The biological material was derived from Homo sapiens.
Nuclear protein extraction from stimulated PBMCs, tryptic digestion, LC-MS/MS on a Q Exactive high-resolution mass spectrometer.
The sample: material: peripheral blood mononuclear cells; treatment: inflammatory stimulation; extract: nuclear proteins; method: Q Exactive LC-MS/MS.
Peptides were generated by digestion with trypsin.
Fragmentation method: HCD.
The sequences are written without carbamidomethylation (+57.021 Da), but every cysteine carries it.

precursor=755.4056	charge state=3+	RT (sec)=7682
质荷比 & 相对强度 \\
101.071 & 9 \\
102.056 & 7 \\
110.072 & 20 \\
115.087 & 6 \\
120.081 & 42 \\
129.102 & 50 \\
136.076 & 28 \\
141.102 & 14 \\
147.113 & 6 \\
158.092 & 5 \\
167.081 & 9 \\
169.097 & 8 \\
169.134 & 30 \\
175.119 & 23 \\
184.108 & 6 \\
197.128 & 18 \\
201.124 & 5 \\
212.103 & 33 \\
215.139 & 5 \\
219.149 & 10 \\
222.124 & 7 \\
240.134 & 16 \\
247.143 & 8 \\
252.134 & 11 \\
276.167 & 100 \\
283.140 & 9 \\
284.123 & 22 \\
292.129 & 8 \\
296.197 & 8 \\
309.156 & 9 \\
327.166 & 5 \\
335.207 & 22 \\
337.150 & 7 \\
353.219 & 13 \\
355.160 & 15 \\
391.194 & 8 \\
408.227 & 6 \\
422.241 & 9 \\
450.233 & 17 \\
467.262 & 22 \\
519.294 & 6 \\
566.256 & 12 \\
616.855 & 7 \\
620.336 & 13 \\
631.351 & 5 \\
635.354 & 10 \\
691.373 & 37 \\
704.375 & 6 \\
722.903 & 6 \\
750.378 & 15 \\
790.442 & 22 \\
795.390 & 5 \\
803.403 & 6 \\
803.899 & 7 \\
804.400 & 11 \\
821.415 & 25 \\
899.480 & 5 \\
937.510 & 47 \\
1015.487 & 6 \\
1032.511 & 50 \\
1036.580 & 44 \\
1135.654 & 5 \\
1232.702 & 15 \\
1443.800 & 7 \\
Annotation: y(1) +R (175.119); y(2) +T (276.167); y(3) +D (391.194); y(4) +K (519.294); y(5) +T (620.336); y(6) +A (691.373); y(7) +V (790.442); y(8) +F (937.510); y(9) +V (1036.580); y(10) +V (1135.654); y(11) +P (1232.702); y(11)++ (616.855); y(13) +PN (1443.800); y(17)++ (899.480); b(2) +[-17.0265]-QK (240.134); b(3) +L (353.219); b(4) +N (467.262); b(6) +PA (635.354); b(7) +D (750.378); b(8) +A (821.415); b(10) +PN (1032.511); y(1)-NH3 (158.092); b(2)-H2O (222.124); b(3)-H2O (335.207); b(4)-NH3 (450.233); b(8)-H2O (803.403); b(10)-NH3 (1015.487); internal PA-CO (141.102); internal PA (169.097); internal PV-CO (169.134); internal NP-CO (184.108); internal PV (197.128); internal NP (212.103); internal VF-CO (219.149); internal VF (247.143); internal NPA (283.140); internal PAD (284.123); internal PVV (296.197); internal PNP (309.156); internal PADA (355.160); internal PNPV (408.227); internal PADAPN (566.256); immonium Q (101.071); immonium F (120.081)
Ranked matches:
1. [-17.0265]-QKLNPADAPNPVVFVATKDTR (0.99)
Modifications: cyclisation to pyroglutamate on the N-terminus
Elemental formula: C101H162N28O31
Calculated monoisotopic mass: 2263.1961 Da
Precursor mass error: -0.5 ppm
Share of listed intensity explained: 79%
Protein match: Metastasis-associated protein MTA2 (MTA2, O94776)
Position in protein: 594-614
Species: Homo sapiens
Stretches of unproven order: Q1-K2, P5-A6, P9-N10